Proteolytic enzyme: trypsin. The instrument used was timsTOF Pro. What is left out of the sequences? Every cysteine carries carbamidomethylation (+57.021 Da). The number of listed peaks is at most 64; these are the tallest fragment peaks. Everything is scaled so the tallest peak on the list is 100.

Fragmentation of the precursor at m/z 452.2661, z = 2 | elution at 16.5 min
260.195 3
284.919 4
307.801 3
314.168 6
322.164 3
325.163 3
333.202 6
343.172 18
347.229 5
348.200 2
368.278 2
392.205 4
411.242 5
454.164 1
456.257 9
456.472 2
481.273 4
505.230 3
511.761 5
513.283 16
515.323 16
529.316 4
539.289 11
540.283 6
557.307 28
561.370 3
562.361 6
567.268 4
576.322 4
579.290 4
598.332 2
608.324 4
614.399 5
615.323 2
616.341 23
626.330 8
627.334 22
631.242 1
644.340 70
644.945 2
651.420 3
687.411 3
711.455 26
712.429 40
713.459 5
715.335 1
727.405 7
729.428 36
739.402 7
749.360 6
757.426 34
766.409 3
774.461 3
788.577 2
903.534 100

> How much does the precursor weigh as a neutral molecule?
Applying (m/z − 1.00728) × 2 yields 902.518 Da.

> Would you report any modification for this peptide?
No, none to report.

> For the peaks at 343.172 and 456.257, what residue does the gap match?
The spacing of 113.085 matches leucine or isoleucine (L/I), whose residue mass is 113.084.

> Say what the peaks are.
y(2)+ +LK at 260.195, y(3)+ +S at 347.229, y(5)+ +LT at 561.370, b(3)+ +RAD at 343.172, b(4)+ +L at 456.257, b(5)+ +T at 557.307, b(6)+ +S at 644.340, b(7)+ +L at 757.426, y(7)-H2O+ at 729.428, b(3)-H2O+ at 325.163, b(5)-H2O+ at 539.289, b(5)-NH3+ at 540.283, b(6)-H2O+ at 626.330, b(7)-H2O+ at 739.402, a(6)+ at 616.341, prec+ at 903.534

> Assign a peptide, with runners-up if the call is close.
RADLTSLK (prob. 99%)

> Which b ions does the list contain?
b3, b4, b5, b6 and b7.

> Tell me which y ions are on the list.
y2, y3 and y5.

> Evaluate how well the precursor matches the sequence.
Compared with the calculated m/z (452.2665), the error amounts to -1.0 ppm.